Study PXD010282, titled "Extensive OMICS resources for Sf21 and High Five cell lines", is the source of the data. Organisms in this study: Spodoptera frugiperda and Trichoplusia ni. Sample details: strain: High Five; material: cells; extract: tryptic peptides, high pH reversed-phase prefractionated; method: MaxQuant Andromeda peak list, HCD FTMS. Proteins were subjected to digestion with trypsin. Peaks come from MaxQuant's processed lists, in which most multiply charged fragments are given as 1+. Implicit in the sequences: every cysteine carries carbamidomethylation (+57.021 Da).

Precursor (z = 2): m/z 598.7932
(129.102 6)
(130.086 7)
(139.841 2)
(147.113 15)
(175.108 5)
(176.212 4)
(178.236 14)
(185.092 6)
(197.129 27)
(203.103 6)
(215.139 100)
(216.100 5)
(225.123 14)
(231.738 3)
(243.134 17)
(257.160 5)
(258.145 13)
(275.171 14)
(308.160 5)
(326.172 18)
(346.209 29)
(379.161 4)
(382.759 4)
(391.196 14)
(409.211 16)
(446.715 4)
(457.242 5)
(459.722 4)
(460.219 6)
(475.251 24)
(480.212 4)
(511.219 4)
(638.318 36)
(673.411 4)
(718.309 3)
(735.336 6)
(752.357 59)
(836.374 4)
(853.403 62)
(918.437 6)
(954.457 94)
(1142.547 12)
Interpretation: ELTTNYEAQK
P(correct): 0.99
Alternatives: none close
Error: -0.2 ppm; Bonds covered: 8 of 9; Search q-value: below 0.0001; Order taken from the database: E1-L2
What each peak is: 215.139 -> a2; 954.457 -> y8; 853.403 -> y7; 752.357 -> y6; 638.318 -> y5; 346.209 -> y3; 475.251 -> y4; 326.172 -> b3-H2O; 243.134 -> b2; 147.113 -> y1; 275.171 -> y2; 225.123 -> b2-H2O; 258.145 -> y2-NH3; 130.086 -> y1-NH3; 129.102 -> y1-H2O; 185.092 -> TT-H2O internal; 735.336 -> y6-NH3; 203.103 -> TT internal; 175.108 -> TT-CO internal; 257.160 -> y2-H2O; 216.100 -> TN internal; 457.242 -> y4-H2O; 836.374 -> y7-NH3; 379.161 -> TNY internal; 480.212 -> TTNY internal